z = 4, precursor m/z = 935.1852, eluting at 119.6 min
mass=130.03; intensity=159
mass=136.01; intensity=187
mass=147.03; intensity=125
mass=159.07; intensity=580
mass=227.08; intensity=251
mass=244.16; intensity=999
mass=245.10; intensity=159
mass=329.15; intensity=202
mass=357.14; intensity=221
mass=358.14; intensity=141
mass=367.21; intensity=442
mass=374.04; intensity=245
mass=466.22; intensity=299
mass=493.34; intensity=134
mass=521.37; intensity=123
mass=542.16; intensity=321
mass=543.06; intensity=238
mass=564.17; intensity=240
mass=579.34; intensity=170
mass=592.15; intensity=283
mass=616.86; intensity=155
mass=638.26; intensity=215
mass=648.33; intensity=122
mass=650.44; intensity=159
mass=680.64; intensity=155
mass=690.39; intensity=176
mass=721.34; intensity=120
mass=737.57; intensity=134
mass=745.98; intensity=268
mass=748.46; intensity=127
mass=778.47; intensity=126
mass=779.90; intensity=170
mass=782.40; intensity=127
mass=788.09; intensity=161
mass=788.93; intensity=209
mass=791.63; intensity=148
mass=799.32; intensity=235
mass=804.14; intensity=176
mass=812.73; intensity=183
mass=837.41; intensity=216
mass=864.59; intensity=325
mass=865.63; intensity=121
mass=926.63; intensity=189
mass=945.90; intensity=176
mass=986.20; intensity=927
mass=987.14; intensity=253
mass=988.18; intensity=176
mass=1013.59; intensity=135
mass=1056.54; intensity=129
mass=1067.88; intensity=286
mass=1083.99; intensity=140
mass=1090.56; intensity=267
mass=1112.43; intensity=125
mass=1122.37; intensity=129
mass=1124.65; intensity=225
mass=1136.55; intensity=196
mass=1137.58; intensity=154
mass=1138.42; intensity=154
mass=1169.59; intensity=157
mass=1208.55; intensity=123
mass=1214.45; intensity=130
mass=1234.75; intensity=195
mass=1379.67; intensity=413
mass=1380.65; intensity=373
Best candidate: YPVKPEEMDWSELYPEFFAPLTQNQSHDDPK (confidence 0.90)
Modified residues: none
Formula: C171H241N39O54S
Calculated mass: 3736.7032 Da
Mass error: +2.3 ppm
Bond coverage: 7 of 30
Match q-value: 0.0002
Measured neutral mass: 3736.712 Da
Residues whose order the peaks leave open: Y1-W10, S11-L13, P15-A19, P20-L21, T22-D29
Ions assigned:
mass=130.03; intensity=159; ion=y1-NH3
mass=136.01; intensity=187; ion=immonium Y
mass=147.03; intensity=125; ion=y1
mass=159.07; intensity=580; ion=immonium W
mass=227.08; intensity=251; ion=y2-NH3
mass=244.16; intensity=999; ion=y2
mass=245.10; intensity=159; ion=unassigned
mass=329.15; intensity=202; ion=unassigned
mass=357.14; intensity=221; ion=unassigned
mass=358.14; intensity=141; ion=unassigned
mass=367.21; intensity=442; ion=unassigned
mass=374.04; intensity=245; ion=unassigned
mass=466.22; intensity=299; ion=unassigned
mass=493.34; intensity=134; ion=unassigned
mass=521.37; intensity=123; ion=unassigned
mass=542.16; intensity=321; ion=unassigned
mass=543.06; intensity=238; ion=unassigned
mass=564.17; intensity=240; ion=unassigned
mass=579.34; intensity=170; ion=unassigned
mass=592.15; intensity=283; ion=unassigned
mass=616.86; intensity=155; ion=unassigned
mass=638.26; intensity=215; ion=b10++
mass=648.33; intensity=122; ion=unassigned
mass=650.44; intensity=159; ion=unassigned
mass=680.64; intensity=155; ion=unassigned
mass=690.39; intensity=176; ion=y12++
mass=721.34; intensity=120; ion=unassigned
mass=737.57; intensity=134; ion=unassigned
mass=745.98; intensity=268; ion=unassigned
mass=748.46; intensity=127; ion=unassigned
mass=778.47; intensity=126; ion=unassigned
mass=779.90; intensity=170; ion=unassigned
mass=782.40; intensity=127; ion=unassigned
mass=788.09; intensity=161; ion=unassigned
mass=788.93; intensity=209; ion=unassigned
mass=791.63; intensity=148; ion=unassigned
mass=799.32; intensity=235; ion=unassigned
mass=804.14; intensity=176; ion=unassigned
mass=812.73; intensity=183; ion=unassigned
mass=837.41; intensity=216; ion=unassigned
mass=864.59; intensity=325; ion=unassigned
mass=865.63; intensity=121; ion=unassigned
mass=926.63; intensity=189; ion=unassigned
mass=945.90; intensity=176; ion=unassigned
mass=986.20; intensity=927; ion=y17++
mass=987.14; intensity=253; ion=unassigned
mass=988.18; intensity=176; ion=unassigned
mass=1013.59; intensity=135; ion=unassigned
mass=1056.54; intensity=129; ion=unassigned
mass=1067.88; intensity=286; ion=y18++
mass=1083.99; intensity=140; ion=unassigned
mass=1090.56; intensity=267; ion=unassigned
mass=1112.43; intensity=125; ion=unassigned
mass=1122.37; intensity=129; ion=unassigned
mass=1124.65; intensity=225; ion=unassigned
mass=1136.55; intensity=196; ion=unassigned
mass=1137.58; intensity=154; ion=unassigned
mass=1138.42; intensity=154; ion=unassigned
mass=1169.59; intensity=157; ion=y10
mass=1208.55; intensity=123; ion=unassigned
mass=1214.45; intensity=130; ion=unassigned
mass=1234.75; intensity=195; ion=unassigned
mass=1379.67; intensity=413; ion=y12
mass=1380.65; intensity=373; ion=y12 13C

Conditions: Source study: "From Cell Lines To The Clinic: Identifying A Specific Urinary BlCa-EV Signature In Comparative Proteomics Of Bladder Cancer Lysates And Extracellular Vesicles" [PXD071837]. The sample under study is from Homo sapiens. The digest was prepared with trypsin. The instrument was Orbitrap Eclipse, and the fragmentation method was HCD. The fragment scans are low resolution (about ±0.5 m/z).